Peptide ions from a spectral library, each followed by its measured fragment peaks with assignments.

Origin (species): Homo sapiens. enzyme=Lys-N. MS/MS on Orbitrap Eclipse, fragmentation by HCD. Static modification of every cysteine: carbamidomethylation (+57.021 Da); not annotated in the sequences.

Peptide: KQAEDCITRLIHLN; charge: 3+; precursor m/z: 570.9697
m=120.080 i=122 b2-H2O++ / m=129.102 i=999 / m=133.060 i=286 y1 / m=136.075 i=136 / m=156.077 i=168 /
m=223.155 i=78 int(IH-CO) / m=229.021 i=376 / m=229.117 i=117 y2-NH3 / m=239.148 i=58 b2-H2O / m=240.133 i=97 b2-NH3 /
m=246.145 i=225 y2 / m=251.149 i=129 int(IH) / m=303.151 i=76 / m=366.178 i=59 y3-NH3 / m=383.200 i=246 y3 /
m=433.869 i=79 / m=455.773 i=76 / m=468.920 i=69 / m=472.796 i=59 / m=483.580 i=73 /
m=489.257 i=124 / m=532.959 i=121 / m=535.751 i=65 / m=535.884 i=75 / m=543.251 i=118 b9-NH3++ /
m=544.264 i=120 / m=551.770 i=141 b9++ / m=552.263 i=126 / m=559.621 i=105 / m=559.945 i=69 /
m=565.294 i=179 precursor-NH3+++ / m=591.311 i=83 / m=594.315 i=73 / m=599.798 i=135 b10-NH3++ / m=605.304 i=205 /
m=605.814 i=105 / m=608.310 i=379 b10++ / m=647.333 i=102 / m=650.854 i=169 / m=655.340 i=70 /
m=656.341 i=161 b11-NH3++ / m=664.851 i=611 b11++ / m=669.332 i=122 / m=681.093 i=68 / m=710.871 i=68 /
m=719.379 i=376 / m=724.872 i=105 b12-NH3++ / m=725.361 i=83 / m=727.865 i=286 y12++ / m=728.376 i=124 /
m=733.382 i=585 b12++ / m=774.391 i=76 / m=782.897 i=92 y13-H2O++ / m=783.393 i=227 y13-NH3++ / m=791.903 i=153 y13++ /
m=867.514 i=65 / m=872.455 i=75 / m=1072.547 i=314 / m=1172.621 i=84 / m=1183.571 i=146 /
m=1200.607 i=202 / m=1209.609 i=74 / m=1215.589 i=76 / m=1328.682 i=80 b11
Probability correct: 99%

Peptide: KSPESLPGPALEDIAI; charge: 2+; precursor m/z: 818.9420
m=120.080 i=329 / m=129.102 i=999 / m=132.102 i=130 y1 / m=136.075 i=109 / m=141.102 i=100 /
m=157.134 i=76 / m=159.091 i=54 / m=165.268 i=51 / m=169.133 i=67 / m=171.115 i=53 /
m=185.128 i=74 y2-H2O / m=201.124 i=66 / m=203.139 i=189 y2 / m=227.102 i=96 / m=229.029 i=349 /
m=235.118 i=281 / m=243.136 i=50 / m=244.091 i=49 / m=245.078 i=60 / m=246.155 i=88 /
m=296.125 i=66 int(SPE-H2O) / m=312.157 i=51 / m=314.136 i=70 int(SPE) / m=323.173 i=120 int(PGPA) / m=331.234 i=82 /
m=358.112 i=52 / m=358.160 i=126 int(LED) / m=427.218 i=128 int(PESL) / m=436.257 i=101 int(PGPAL) / m=442.229 i=65 b4 /
m=447.236 i=51 b9++ / m=482.757 i=169 b10++ / m=497.271 i=54 / m=525.309 i=70 / m=539.304 i=164 b11++ /
m=565.297 i=214 int(PGPALE) / m=577.254 i=70 / m=583.264 i=71 / m=603.825 i=85 b12++ / m=617.824 i=82 /
m=624.336 i=109 b6-H2O / m=625.324 i=115 b6-NH3 / m=642.346 i=551 b6 / m=661.332 i=160 b13++ / m=668.844 i=88 /
m=680.323 i=647 / m=725.866 i=63 / m=741.380 i=58 / m=789.397 i=68 / m=793.409 i=225 /
m=796.420 i=165 b8 / m=801.422 i=72 / m=813.098 i=103 / m=815.393 i=66 / m=864.448 i=133 /
m=883.453 i=84 / m=948.858 i=74 / m=964.505 i=407 b10 / m=995.526 i=258 y10 / m=996.546 i=104 /
m=1077.591 i=145 b11 / m=1104.586 i=69 / m=1206.643 i=105 b12 / m=1321.660 i=632 b13
Probability correct: 99%